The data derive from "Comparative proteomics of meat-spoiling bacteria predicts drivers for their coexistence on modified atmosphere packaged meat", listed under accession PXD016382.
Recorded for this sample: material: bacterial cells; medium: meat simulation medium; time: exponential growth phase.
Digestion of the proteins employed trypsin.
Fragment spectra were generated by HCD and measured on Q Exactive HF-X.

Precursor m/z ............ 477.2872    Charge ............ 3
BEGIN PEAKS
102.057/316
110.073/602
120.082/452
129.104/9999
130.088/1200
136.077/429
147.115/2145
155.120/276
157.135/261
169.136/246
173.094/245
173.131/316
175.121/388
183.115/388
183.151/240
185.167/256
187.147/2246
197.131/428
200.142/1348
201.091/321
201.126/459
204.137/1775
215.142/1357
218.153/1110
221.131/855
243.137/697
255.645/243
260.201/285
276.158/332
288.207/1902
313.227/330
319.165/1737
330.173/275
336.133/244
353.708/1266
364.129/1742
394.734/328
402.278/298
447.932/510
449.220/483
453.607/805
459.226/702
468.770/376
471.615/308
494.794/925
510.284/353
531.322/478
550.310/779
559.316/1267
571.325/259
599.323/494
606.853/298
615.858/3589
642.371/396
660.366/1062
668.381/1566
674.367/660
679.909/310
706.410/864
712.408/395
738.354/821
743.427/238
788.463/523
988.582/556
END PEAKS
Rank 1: AKIESLKEEALAK (0.99)
PTMs: none
Theoretical neutral mass: 1428.8188 Da
Matched intensity: 52%
Protein: Phenylalanine--tRNA ligase alpha subunit (pheS, A0AAW8RBE6)
Protein's organism: Carnobacterium divergens
Measured neutral mass: 1428.840 Da
Order not shown by the fragments: S5-L6
Labelled peaks: {"y(1)": 147.115, "y(2)": 218.153, "y(4)": 402.278, "y(5)": 531.322, "y(6)": 660.366, "y(7)": 788.463, "y(7)^2+": 394.734, "y(9)": 988.582, "y(9)^2+": 494.794, "y(10)^2+": 559.316, "y(11)^2+": 615.858, "y(12)^2+": 679.909, "y(12)^3+": 453.607, "b(2)": 200.142, "b(3)": 313.227, "b(10)^2+": 550.310, "b(11)^2+": 606.853, "b(12)^2+": 642.371, "y(1)-18": 129.104, "y(1)-17": 130.088, "y(2)-17": 201.126, "b(2)-17": 183.115, "p-17^3+": 471.615, "imm. E": 102.057}